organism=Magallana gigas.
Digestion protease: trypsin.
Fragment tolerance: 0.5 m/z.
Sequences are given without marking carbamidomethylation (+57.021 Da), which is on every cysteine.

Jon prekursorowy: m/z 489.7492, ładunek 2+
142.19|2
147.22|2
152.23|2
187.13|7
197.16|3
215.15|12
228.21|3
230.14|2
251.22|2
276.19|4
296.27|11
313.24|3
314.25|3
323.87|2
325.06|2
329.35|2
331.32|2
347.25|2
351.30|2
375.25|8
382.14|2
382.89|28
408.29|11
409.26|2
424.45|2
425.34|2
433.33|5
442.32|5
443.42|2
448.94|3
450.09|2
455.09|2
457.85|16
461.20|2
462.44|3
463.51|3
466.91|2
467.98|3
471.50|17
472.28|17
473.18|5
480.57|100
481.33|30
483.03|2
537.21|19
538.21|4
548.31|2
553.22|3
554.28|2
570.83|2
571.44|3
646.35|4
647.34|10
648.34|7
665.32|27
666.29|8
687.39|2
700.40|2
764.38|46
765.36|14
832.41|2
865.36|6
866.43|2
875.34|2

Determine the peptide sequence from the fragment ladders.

The neutral mass of the precursor (m/z 489.7492, 2+) is 977.484 Da.

Start at 19.018 (water plus a proton) and follow the y series from the C-terminus:
y ion 408.29: +389.27 = an unresolved gap
y ion 537.21: +128.92 = E
y ion 665.32: +128.11 = K/Q
y ion 764.38: +99.06 = V
y ion 865.36: +100.98 = T
Last y -> MH+ (whole peptide): 113.13 = L/I

Start at 1.007 (a proton) and follow the b series from the N-terminus:
b2 215.15: +214.14 = a gap (could be D + V, or L/I + T, in either order)
b3 314.25: +99.10 = V
b4 442.32: +128.07 = K/Q
b5 571.44: +129.12 = E
b ion 832.41: +260.97 = a gap (could be C(+57.02) + T, or F + N, or M(+15.99) + N, in either order)
From the last b ion to the whole peptide (MH+, less water): 128.07 = K/Q

These singly charged ions give only part of the sequence: LTV(K/Q)E[gap 260.97](K/Q). Each L may be isoleucine.

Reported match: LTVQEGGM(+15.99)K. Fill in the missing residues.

260.97: GGM(+15.99), 261.078 by calculation
Its calculated mass is 977.485 Da, and the precursor gives 977.484.

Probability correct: 0.99
Peak identities: 480.57: prec-H2O^2+, 764.38: y7, 382.89: y7^2+, 665.32: y6, 537.21: y5, 765.36: y7 iso1, 215.15: b2, 296.27: b3-H2O, 408.29: y4, 647.34: y6-H2O, 666.29: y6 iso1, 187.13: a2, 865.36: y8, 433.33: y8^2+, 442.32: b4, 276.19: y2-H2O, 538.21: y5 iso1, 197.16: b2-H2O, 571.44: b5, 553.22: b5-H2O, 314.25: b3, 409.26: y4 iso1, 866.43: y8 iso1, 832.41: b8, 443.42: b4 iso1